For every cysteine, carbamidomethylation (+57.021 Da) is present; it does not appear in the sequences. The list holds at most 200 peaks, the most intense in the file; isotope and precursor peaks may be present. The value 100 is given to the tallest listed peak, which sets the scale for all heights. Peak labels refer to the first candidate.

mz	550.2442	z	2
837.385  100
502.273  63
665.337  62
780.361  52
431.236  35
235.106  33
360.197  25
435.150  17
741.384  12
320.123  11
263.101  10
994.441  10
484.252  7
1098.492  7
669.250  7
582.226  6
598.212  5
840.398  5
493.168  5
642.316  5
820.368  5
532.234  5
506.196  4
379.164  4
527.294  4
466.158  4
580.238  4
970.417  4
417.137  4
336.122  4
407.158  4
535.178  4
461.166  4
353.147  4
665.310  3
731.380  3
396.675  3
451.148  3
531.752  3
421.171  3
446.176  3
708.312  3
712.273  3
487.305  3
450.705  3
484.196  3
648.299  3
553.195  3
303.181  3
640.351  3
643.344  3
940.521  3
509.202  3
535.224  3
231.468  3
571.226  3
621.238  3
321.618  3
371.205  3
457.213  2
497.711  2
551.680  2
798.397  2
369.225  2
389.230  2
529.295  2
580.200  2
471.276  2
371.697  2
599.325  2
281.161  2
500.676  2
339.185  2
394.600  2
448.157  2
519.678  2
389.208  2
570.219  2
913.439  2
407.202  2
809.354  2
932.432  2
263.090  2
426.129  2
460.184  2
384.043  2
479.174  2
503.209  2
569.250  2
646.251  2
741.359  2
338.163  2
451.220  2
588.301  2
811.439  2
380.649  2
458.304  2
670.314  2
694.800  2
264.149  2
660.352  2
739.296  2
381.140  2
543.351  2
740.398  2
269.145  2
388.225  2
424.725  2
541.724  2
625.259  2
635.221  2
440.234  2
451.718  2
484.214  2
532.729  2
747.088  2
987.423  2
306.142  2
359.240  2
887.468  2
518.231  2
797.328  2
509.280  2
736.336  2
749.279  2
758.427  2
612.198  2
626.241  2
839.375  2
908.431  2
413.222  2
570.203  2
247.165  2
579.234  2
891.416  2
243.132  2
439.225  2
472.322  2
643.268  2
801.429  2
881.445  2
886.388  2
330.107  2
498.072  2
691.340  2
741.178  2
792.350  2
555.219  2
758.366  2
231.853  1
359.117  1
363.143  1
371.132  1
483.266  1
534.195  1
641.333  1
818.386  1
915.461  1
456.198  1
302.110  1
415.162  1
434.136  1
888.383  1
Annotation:
303.181  y3 +AGR
360.197  y4 +G
431.236  y5 +A
502.273  y6 +A
665.337  y7 +Y
780.361  y8 +D
837.385  y9 +G
263.101  b2 +DF
320.123  b3 +G
435.150  b4 +D
598.212  b5 +Y
669.250  b6 +A
484.214  y10-NH3^2+
302.110  b3-H2O
417.137  b4-H2O
580.200  b5-H2O
235.106  a2
407.158  a4
570.219  a5
541.724  precursor-NH3^2+
306.142  int. YAA
421.171  int. DYAA
Putative IDs:
1. DFGDYAAGAGR	0.99
Modifications: none
Calculated mass: 1098.4730 Da
Share of listed intensity explained: 55%
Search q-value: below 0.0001
Observed mass: 1098.474 Da
Order taken from the database: D1-F2, A9-R11

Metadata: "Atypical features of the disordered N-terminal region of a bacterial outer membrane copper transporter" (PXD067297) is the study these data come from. Source organism: Caulobacter vibrioides NA1000. Enzyme: trypsin. Data were collected on timsTOF Pro.